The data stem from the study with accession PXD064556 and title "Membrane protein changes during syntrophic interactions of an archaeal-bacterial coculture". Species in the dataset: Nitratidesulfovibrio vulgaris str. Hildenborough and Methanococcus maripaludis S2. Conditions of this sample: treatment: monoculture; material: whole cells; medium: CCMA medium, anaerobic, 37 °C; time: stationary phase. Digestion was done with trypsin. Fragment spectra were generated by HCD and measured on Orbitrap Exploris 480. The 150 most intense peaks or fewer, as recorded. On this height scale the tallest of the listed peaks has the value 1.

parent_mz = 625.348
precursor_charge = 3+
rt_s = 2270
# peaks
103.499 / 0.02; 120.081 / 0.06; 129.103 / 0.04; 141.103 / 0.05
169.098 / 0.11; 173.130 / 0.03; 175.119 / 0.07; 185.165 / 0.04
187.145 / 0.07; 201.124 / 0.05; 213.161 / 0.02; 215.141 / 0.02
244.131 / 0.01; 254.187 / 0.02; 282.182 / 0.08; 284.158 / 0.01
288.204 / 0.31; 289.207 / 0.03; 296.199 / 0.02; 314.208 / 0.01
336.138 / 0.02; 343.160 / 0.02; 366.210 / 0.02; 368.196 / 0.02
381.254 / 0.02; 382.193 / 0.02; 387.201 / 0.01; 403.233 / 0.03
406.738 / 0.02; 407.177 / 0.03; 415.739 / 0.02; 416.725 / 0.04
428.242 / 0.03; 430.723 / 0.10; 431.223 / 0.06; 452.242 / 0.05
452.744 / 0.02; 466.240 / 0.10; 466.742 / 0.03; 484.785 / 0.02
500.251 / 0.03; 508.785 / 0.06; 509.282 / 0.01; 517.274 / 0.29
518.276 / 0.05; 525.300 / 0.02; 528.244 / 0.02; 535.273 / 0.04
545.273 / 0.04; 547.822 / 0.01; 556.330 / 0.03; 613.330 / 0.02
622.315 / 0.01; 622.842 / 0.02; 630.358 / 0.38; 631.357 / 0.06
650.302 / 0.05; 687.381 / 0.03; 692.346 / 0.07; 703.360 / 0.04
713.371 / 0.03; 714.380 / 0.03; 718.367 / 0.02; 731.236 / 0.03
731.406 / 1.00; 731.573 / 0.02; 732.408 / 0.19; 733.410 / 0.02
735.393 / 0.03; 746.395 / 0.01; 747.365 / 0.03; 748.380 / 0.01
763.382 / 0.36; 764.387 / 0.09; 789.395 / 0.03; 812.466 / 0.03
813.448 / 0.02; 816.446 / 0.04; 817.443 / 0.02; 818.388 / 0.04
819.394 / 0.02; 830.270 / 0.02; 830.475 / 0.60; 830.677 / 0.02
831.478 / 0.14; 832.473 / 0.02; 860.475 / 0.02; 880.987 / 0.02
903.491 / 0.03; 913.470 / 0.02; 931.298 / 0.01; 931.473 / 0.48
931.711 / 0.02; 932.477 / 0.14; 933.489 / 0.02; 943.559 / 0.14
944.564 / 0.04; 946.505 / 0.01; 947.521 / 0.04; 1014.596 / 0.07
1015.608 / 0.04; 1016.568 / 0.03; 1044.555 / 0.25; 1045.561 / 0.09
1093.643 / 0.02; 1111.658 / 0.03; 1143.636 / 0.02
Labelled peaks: [(175.12, "y1 +R"), (288.20, "y2 +L"), (403.23, "y3 +D"), (517.27, "y4 +N"), (630.36, "y5 +I"), (731.41, "y6 +T"), (366.21, "y6²⁺"), (830.48, "y7 +V"), (415.74, "y7²⁺"), (943.56, "y8 +I"), (1014.60, "y9 +A"), (1111.66, "y10 +P"), (556.33, "y10²⁺"), (545.27, "b5"), (692.35, "b6 +F"), (763.38, "b7 +A"), (382.19, "b7²⁺"), (430.72, "b8²⁺ +P"), (931.47, "b9 +A"), (466.24, "b9²⁺"), (1044.56, "b10 +I"), (1143.64, "b11 +V"), (622.84, "b12²⁺ +T"), (500.25, "y4-NH3"), (613.33, "y5-NH3"), (812.47, "y7-H2O"), (813.45, "y7-NH3"), (406.74, "y7-H2O²⁺"), (1093.64, "y10-H2O"), (547.82, "y10-NH3²⁺"), (528.24, "b5-NH3"), (913.47, "b9-H2O"), (201.12, "a2"), (1016.57, "a10"), (141.10, "AP-CO internal"), (169.10, "AP internal"), (185.17, "IV-CO internal"), (187.15, "TI-CO internal"), (213.16, "IV internal"), (215.14, "TI internal"), (244.13, "DK internal"), (282.18, "PAI internal"), (296.20, "IVT-H2O internal"), (314.21, "IVT internal"), (336.14, "GMF internal"), (343.16, "IND internal"), (387.20, "FAPA internal"), (407.18, "GMFA internal"), (120.08, "F immonium"), (289.21, "y2 13C"), (431.22, "b8²⁺ 13C"), (466.74, "b9²⁺ 13C"), (518.28, "y4 13C"), (631.36, "y5 13C"), (732.41, "y6 13C"), (733.41, "y6 13C2"), (764.39, "b7 13C"), (831.48, "y7 13C"), (932.48, "b9 13C"), (933.49, "b9 13C2"), (944.56, "y8 13C"), (1015.61, "y9 13C"), (1045.56, "b10 13C")]
Plausible peptides:
1. IDKGMFAPAIVTINDLR, probability 0.99
Molecular formula: C84H140N22O24S | Backbone bonds with an ion: 12 of 16 | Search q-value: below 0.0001 | Protein match: Methenyltetrahydromethanopterin cyclohydrolase (mch, Q6LY02) | Species: Methanococcus maripaludis | Precursor neutral mass: 1873.022 Da